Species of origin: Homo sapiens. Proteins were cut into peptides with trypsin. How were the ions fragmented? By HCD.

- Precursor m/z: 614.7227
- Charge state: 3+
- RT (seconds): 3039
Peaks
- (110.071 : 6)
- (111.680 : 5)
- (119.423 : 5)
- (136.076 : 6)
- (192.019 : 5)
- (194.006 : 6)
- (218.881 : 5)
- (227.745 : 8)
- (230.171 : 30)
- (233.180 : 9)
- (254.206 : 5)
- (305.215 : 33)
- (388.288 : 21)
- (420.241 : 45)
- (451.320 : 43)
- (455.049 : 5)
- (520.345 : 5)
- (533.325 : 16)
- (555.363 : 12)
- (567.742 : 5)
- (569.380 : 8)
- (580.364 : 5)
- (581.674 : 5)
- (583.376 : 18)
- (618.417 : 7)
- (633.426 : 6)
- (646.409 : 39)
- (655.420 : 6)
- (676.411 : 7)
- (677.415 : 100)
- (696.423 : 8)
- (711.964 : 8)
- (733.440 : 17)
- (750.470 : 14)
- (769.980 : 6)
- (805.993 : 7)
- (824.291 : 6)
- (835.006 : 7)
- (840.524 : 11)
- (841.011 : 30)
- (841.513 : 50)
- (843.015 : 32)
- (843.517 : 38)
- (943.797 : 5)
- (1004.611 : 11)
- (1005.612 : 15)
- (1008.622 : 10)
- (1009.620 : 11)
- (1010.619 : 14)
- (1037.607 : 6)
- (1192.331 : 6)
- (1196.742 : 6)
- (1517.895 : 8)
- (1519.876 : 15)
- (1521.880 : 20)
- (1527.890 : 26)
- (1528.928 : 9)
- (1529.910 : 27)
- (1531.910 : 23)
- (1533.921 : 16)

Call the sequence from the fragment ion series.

Taking the precursor at m/z 614.7227 with its charge of 3+, we get a neutral mass of 1841.146 Da.

y-ion series, C-terminus onward, starting at 19.018 (water plus a proton):
y1 451.320: +432.302 = K(+304.21)
y2 580.364: +129.044 = E
y3 677.415: +97.051 = P
y5 1196.742: +519.327 = possibly K(+304.21) + S
Last y ion to whole peptide (MH+): 645.41 = residues not identified by this step

In the b series, reading runs from the N-terminus and begins at a proton (1.007):
b1 420.241: +419.234 = D with the terminal +304.21
b2 533.325: +113.084 = L/I
b3 646.409: +113.084 = L/I
b4 733.440: +87.031 = S

Joining the ladders at b 733.440 and y 677.415: 432.31 = K(+304.21)

Calculated mass 1841.144 Da; matched peptide (+304.21)-DLLSK(+304.21)PEK(+304.21). The mass differences alone cannot distinguish L from I.

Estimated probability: 0.99
Annotated peaks:
305.215	tag ion
420.241	b1
451.320	y1
533.325	b2
555.363	y4²⁺
580.364	y2
583.376	b5²⁺
618.417	a3
633.426	internal-LSK(+304.21)
646.409	b3
655.420	y6²⁺
677.415	y3
696.423	b7²⁺
711.964	y7²⁺
733.440	b4
1196.742	y5